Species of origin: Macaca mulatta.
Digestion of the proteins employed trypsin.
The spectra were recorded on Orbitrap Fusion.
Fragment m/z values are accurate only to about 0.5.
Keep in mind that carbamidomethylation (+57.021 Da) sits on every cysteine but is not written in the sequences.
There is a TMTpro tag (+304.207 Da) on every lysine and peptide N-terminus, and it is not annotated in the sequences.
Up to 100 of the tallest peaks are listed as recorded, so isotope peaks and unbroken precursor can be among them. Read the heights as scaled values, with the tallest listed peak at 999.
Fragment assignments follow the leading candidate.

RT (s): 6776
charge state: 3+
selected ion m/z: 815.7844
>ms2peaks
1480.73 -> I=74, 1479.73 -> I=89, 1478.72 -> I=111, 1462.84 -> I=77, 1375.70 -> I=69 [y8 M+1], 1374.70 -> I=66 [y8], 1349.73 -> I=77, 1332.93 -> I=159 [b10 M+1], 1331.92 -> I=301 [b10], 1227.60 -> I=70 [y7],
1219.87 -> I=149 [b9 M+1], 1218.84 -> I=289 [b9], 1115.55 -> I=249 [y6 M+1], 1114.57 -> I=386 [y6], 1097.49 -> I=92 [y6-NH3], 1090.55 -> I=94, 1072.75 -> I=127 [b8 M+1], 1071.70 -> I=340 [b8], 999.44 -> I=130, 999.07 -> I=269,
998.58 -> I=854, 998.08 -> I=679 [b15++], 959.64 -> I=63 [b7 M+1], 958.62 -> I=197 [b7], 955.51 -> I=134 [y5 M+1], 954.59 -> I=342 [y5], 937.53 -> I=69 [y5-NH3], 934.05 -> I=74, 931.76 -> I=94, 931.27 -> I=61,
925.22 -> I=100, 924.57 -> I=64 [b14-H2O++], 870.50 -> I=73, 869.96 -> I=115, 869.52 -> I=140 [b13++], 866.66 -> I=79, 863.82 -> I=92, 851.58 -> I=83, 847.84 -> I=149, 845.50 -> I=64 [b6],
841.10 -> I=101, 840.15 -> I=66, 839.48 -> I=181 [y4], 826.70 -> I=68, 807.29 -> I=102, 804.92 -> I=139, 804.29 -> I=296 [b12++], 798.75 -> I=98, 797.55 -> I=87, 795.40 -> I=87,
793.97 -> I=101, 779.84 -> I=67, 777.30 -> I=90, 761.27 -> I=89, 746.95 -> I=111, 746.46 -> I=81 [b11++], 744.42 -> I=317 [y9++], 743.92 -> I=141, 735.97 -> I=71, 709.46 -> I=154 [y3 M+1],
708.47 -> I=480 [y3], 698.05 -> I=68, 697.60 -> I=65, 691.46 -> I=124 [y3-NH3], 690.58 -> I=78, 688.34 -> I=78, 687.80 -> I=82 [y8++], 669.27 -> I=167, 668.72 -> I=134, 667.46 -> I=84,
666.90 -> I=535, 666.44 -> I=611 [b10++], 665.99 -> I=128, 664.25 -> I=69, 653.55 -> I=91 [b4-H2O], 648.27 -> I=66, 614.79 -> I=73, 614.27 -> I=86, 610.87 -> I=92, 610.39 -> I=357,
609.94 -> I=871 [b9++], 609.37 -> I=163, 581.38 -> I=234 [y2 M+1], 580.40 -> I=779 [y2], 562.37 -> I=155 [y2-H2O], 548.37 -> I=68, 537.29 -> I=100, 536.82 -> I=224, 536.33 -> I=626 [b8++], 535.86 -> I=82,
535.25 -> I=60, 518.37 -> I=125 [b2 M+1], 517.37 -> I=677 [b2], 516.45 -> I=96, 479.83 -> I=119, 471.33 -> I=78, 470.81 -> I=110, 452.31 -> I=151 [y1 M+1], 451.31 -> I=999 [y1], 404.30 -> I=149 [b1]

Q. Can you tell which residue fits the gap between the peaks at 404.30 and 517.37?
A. The match is leucine or isoleucine (L/I): gap 113.07, residue mass 113.08.

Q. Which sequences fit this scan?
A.
1. VLPGSSILFLCDMQEK (99%)

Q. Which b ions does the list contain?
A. b1, b2, b6, b7, b8, b9, b10, b11, b12, b13 and b15.

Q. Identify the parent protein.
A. Isochorismatase-like domain-containing protein (EGK_11079, G7NNU3), residues 11 to 26; it is shared, with other genes numbering 2.